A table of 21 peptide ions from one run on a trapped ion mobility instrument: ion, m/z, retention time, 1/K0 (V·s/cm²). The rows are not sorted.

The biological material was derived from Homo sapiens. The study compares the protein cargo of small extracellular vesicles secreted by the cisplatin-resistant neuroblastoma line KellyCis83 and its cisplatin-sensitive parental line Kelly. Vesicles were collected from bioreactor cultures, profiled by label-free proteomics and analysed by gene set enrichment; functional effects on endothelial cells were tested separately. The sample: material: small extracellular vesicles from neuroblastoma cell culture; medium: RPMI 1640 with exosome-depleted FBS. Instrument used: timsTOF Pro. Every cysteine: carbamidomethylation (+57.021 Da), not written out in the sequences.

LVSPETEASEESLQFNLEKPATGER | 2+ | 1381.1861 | 35.1 min | 1.392
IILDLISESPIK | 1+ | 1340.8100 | 48.1 min | 1.218
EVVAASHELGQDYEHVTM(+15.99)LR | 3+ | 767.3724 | 28.3 min | 1.025
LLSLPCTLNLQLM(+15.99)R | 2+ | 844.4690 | 47.0 min | 1.091
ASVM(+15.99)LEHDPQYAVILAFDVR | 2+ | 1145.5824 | 46.7 min | 1.287
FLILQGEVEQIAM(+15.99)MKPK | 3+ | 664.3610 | 45.8 min | 0.912
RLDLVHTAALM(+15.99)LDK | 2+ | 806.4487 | 30.4 min | 1.101
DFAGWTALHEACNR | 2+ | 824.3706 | 31.3 min | 1.092
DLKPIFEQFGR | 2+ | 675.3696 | 37.7 min | 0.960
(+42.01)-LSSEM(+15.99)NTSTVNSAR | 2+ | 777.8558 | 14.3 min | 1.001
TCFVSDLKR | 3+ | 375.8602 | 17.4 min | 0.710
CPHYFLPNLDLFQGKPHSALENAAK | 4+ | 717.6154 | 38.8 min | 1.016
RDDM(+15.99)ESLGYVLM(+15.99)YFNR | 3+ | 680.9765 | 46.7 min | 0.963
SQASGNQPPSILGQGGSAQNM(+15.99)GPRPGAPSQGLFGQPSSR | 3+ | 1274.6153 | 31.8 min | 1.078
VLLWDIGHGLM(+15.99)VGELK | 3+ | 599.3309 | 47.7 min | 0.873
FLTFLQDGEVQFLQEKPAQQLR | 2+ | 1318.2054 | 48.2 min | 1.357
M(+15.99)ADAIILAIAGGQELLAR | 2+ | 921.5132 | 56.3 min | 1.247
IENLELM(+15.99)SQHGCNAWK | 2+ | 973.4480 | 23.8 min | 1.133
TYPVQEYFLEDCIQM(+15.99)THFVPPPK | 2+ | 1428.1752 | 44.8 min | 1.391
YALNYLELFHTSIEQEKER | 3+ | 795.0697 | 42.1 min | 1.016
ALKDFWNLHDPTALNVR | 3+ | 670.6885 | 38.1 min | 0.882